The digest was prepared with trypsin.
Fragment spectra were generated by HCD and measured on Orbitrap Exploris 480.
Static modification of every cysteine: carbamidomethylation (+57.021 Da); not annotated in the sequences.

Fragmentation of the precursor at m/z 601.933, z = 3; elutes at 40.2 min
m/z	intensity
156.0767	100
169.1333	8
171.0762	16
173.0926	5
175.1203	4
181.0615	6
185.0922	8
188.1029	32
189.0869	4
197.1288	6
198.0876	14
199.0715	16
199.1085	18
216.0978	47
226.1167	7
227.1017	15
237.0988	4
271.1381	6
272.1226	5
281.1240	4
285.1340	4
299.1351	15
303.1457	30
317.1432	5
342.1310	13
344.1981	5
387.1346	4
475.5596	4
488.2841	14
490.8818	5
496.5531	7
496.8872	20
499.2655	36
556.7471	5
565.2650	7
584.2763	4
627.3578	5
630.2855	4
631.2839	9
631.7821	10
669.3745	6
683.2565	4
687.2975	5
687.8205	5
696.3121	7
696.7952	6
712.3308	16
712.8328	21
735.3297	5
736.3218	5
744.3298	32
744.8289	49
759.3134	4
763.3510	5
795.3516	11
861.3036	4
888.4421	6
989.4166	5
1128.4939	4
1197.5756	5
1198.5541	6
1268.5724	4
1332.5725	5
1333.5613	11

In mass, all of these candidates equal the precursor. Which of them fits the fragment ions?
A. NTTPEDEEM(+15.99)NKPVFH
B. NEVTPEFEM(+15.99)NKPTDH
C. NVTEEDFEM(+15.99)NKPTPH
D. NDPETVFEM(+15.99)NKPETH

A

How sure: almost certain
Ion assignments:
y1+ 156.0767
internal PV-CO 169.1333
a2+ 188.1029
internal PV 197.1288
b2-H2O+ 198.0876
b2-NH3+ 199.0715
internal TP 199.1085
b2+ 216.0978
internal PE 227.1017
y2-H2O+ 285.1340
b3-H2O+ 299.1351
y2+ 303.1457
b3+ 317.1432
internal PED 342.1310
internal PVF 344.1981
y12+++ 496.5531
y4+ 499.2655
y5+ 627.3578
y10++ 631.2839
y10++ 13C 631.7821
y11-NH3++ 687.2975
y12-CH4SO++ 712.3308
y12-CH4SO++ 13C 712.8328
y12-H2O++ 735.3297
y12++ 744.3298
y12++ 13C 744.8289
y7+ 888.4421
y9-H2O+ 1128.4939